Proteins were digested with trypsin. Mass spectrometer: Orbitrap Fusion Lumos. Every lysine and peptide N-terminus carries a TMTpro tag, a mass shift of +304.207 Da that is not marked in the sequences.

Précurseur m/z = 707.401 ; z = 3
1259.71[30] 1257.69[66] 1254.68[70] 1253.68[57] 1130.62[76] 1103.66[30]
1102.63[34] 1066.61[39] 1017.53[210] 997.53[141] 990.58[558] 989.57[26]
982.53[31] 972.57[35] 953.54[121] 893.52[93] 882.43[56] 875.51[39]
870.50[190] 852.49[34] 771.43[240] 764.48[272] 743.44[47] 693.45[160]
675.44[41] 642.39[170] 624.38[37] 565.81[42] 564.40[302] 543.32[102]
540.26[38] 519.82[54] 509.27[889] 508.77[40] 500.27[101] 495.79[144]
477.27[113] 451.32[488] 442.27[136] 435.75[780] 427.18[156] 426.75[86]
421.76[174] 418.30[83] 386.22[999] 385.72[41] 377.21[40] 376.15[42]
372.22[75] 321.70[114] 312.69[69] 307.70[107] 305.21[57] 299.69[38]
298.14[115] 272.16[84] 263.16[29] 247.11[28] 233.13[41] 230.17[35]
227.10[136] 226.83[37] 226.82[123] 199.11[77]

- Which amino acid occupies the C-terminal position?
  Residue: lysine (K).

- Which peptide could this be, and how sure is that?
  1. HTVEVM[Oxidation]IPEAEIK, probability 99%

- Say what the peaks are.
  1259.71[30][?] 1257.69[66][?] 1254.68[70][?] 1253.68[57][?] 1130.62[76][b7+] 1103.66[30][y7+]
1102.63[34][a7+] 1066.61[39][b7-CH4SO+] 1017.53[210][b6+] 997.53[141][?] 990.58[558][y6+] 989.57[26][?]
982.53[31][?] 972.57[35][y6-H2O+] 953.54[121][b6-CH4SO+] 893.52[93][y5+] 882.43[56][?] 875.51[39][y5-H2O+]
870.50[190][b5+] 852.49[34][b5-H2O+] 771.43[240][b4+] 764.48[272][y4+] 743.44[47][a4+] 693.45[160][y3+]
675.44[41][y3-H2O+] 642.39[170][b3+] 624.38[37][b3-H2O+] 565.81[42][b7++] 564.40[302][y2+] 543.32[102][b2+]
540.26[38][internal PEAEI] 519.82[54][?] 509.27[889][b6++] 508.77[40][?] 500.27[101][b6-H2O++] 495.79[144][y6++]
477.27[113][?] 451.32[488][y1+] 442.27[136][b1+] 435.75[780][b5++] 427.18[156][internal PEAE] 426.75[86][b5-H2O++]
421.76[174][?] 418.30[83][?] 386.22[999][b4++] 385.72[41][?] 377.21[40][b4-H2O++] 376.15[42][internal EVM[Oxidation]]
372.22[75][?] 321.70[114][b3++] 312.69[69][b3-H2O++] 307.70[107][?] 305.21[57][intact tag] 299.69[38][?]
298.14[115][internal PEA] 272.16[84][b2++] 263.16[29][b2-H2O++] 247.11[28][internal VM[Oxidation]] 233.13[41][?] 230.17[35][?]
227.10[136][internal PE] 226.83[37][?] 226.82[123][?] 199.11[77][internal PE-CO]